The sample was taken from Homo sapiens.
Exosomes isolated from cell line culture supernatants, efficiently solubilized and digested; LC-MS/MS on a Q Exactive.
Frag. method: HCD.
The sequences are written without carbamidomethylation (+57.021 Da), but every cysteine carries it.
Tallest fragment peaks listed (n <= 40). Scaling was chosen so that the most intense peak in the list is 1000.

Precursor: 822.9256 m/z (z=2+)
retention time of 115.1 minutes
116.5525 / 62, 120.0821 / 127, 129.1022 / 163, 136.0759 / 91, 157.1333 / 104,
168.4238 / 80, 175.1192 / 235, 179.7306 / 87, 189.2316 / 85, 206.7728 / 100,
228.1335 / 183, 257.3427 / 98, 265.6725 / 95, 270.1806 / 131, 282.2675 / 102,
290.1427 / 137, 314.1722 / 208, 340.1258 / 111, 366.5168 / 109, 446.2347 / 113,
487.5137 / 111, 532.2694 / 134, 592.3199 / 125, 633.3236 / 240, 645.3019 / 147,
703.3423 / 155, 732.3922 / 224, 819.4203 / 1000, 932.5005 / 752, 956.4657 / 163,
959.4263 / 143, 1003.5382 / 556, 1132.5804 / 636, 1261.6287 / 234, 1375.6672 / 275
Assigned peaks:
mz,ion
175.12,y1
290.14,y2
532.27,y4
633.32,y5
732.39,y6
819.42,y7
932.50,y8
1003.54,y9
1132.58,y10
1261.63,y11
1375.67,y12
270.18,b3
129.10,a2
228.13,internal-IN
314.17,internal-EAL
Proposed sequence: GVINEEALSVTELDR, probability 99%
Formula: C69H117N19O27; Share of listed intensity explained: 70%; Bonds covered: 11 of 14; Protein's organism: Homo sapiens; Neutral mass: 1643.837 Da; Residues the ladder does not order: G1-I3, E12-L13